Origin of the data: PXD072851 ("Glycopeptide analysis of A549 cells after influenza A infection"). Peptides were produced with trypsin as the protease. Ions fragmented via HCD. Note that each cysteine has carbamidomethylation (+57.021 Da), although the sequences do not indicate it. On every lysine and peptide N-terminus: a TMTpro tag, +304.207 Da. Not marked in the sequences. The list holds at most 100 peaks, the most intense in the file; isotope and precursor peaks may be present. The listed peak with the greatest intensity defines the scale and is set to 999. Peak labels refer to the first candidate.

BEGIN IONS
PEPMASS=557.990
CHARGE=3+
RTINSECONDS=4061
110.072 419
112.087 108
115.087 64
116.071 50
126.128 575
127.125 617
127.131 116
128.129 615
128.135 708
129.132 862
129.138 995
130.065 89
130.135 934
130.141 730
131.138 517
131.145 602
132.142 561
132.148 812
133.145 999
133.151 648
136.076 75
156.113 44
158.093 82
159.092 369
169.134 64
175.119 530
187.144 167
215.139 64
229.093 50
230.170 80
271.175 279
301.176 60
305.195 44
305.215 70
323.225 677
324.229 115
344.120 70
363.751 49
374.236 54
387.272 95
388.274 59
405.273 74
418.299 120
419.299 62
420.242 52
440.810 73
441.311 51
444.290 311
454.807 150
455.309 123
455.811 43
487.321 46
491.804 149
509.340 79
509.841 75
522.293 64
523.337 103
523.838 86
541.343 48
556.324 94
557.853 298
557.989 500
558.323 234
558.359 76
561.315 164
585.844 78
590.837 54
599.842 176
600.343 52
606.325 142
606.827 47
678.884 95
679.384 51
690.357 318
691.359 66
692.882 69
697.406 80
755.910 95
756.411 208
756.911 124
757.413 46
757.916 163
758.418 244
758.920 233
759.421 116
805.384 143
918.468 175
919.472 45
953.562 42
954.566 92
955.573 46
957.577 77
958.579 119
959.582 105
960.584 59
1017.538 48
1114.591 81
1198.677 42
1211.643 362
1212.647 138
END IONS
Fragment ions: 175.119 y1; 561.315 y4; 690.357 y5; 805.384 y6; 918.468 y7; 1017.538 y8; 1114.591 y9; 1211.643 y10; 606.325 y10++; 491.804 b6++; 556.324 b7++; 1198.677 b8; 599.842 b8++; 692.882 b9++; 158.093 y1-NH3; 271.175 y2-NH3; 541.343 b2-NH3; 590.837 b8-H2O++; 557.989 precursor+++; 522.293 int PPVLD; 112.087 R-NH3 immonium; 159.092 W immonium; 305.215 cleaved tag; 126.128 reporter ion; 127.125 reporter ion; 127.131 reporter ion; 128.129 reporter ion; 128.135 reporter ion; 129.132 reporter ion; 129.138 reporter ion; 130.135 reporter ion; 130.141 reporter ion; 131.138 reporter ion; 131.145 reporter ion; 132.142 reporter ion; 132.148 reporter ion; 133.145 reporter ion; 133.151 reporter ion; 558.323 precursor+++ isotope; 600.343 b8++ isotope; 606.827 y10++ isotope; 691.359 y5 isotope; 919.472 y7 isotope; 1212.647 y10 isotope
Hits:
1. RPPVLDESWIR (prob. 99%)
Elemental formula: C70[13C]7H123N19[15N]2O20 | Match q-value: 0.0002 | Source protein: SUN domain-containing protein 1 (SUN1, O94901) | Location: 131-141